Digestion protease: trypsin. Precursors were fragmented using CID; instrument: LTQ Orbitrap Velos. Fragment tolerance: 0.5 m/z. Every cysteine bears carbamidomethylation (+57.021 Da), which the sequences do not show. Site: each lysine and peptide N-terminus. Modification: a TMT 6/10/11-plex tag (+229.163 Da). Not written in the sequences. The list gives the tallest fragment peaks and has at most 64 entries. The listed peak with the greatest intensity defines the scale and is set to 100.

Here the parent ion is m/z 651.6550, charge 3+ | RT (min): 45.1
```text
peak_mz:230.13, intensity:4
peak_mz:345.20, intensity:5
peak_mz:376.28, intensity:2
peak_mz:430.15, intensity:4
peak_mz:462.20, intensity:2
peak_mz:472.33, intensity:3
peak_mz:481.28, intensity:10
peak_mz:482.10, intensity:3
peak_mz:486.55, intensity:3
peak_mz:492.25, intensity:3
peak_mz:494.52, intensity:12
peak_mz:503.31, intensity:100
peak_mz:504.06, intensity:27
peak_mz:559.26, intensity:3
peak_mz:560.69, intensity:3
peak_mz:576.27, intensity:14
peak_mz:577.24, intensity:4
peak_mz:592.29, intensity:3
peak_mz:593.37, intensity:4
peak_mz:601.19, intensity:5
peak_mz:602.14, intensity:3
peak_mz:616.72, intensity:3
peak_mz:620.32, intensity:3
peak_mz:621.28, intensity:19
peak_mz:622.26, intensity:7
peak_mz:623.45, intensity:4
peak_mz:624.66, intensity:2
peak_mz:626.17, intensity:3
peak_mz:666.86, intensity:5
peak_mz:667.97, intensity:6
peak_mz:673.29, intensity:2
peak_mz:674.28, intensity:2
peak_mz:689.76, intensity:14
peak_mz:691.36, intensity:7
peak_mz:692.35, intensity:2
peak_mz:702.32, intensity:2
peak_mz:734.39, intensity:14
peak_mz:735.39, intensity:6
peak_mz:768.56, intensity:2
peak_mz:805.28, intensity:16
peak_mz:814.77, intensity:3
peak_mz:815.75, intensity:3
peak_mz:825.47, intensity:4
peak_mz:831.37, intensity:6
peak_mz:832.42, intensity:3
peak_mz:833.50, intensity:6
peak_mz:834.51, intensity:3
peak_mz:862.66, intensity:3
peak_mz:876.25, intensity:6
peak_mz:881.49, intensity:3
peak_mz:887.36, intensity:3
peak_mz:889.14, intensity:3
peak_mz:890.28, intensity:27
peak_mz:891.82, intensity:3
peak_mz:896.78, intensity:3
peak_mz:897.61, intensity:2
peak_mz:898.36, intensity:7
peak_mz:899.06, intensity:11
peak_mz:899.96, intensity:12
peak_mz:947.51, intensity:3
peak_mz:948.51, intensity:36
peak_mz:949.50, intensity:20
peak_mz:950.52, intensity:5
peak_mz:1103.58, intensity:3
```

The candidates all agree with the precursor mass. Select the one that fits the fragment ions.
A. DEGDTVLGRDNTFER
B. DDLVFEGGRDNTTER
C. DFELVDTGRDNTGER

Choice C (DFELVDTGRDNTGER).

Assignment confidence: very strong, 99%
Ion assignments: b1 at 345.20, y4 at 462.20, b2 at 492.25, y9-H2O++ at 494.52, y9++ at 503.31, y5-NH3 at 559.26, y5 at 576.27, y5 13C at 577.24, a3 at 593.37, b3 at 621.28, b3 13C at 622.26, y12++ at 666.86, y6-H2O at 673.29, y6-NH3 at 674.28, b10++ at 689.76, y6 at 691.36, y6 13C at 692.35, b4 at 734.39, b4 13C at 735.39, y14++ at 805.28, b13++ at 825.47, b5 at 833.50, b5 13C at 834.51, b14++ at 890.28, b6 at 948.51, b6 13C at 949.50